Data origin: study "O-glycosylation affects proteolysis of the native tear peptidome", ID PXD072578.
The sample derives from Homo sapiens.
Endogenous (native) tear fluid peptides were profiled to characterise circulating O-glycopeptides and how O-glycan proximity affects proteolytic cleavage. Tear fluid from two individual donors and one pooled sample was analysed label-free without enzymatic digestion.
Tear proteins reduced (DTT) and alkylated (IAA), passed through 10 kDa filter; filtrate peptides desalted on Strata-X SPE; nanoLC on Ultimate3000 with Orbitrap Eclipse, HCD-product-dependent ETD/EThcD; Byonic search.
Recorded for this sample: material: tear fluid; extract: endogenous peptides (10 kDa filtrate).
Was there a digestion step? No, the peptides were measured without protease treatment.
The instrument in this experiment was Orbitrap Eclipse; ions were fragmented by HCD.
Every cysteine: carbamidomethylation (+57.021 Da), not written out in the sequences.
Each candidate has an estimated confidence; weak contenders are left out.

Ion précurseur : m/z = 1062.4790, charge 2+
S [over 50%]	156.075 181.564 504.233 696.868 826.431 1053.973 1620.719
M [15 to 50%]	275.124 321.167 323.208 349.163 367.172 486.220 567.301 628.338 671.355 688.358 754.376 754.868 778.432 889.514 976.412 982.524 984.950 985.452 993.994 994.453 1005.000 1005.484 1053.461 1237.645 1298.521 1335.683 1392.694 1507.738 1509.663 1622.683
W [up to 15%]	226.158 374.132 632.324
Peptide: DSGNQDDGPQQRPPKPGGHH (very likely, 90%)
Molecular formula: C86H130N32O32
Calculated mass: 2122.9529 Da
Error: -4.4 ppm
Matched intensity: 61%
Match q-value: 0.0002
Observed mass: 2122.943 Da
Residues the ladder does not order: D1-N4, Q5-D6, P9-Q11, P16-H19
Interpreted peaks: 156.075 = y1, 275.124 = y2-H2O, 323.208 = PPK internal, 349.163 = PGGH internal, 374.132 = b4, 504.233 = y5, 632.324 = y6, 688.358 = y13-NH3^2, 696.868 = y13^2, 754.376 = y14^2, 826.431 = y8, 982.524 = y9, 984.950 = b19^2, 985.452 = b19^2 M+1, 1053.461 = prec-H2O^2, 1053.973 = prec-NH3^2, 1298.521 = b12, 1335.683 = y12, 1507.738 = y14, 1620.719 = b15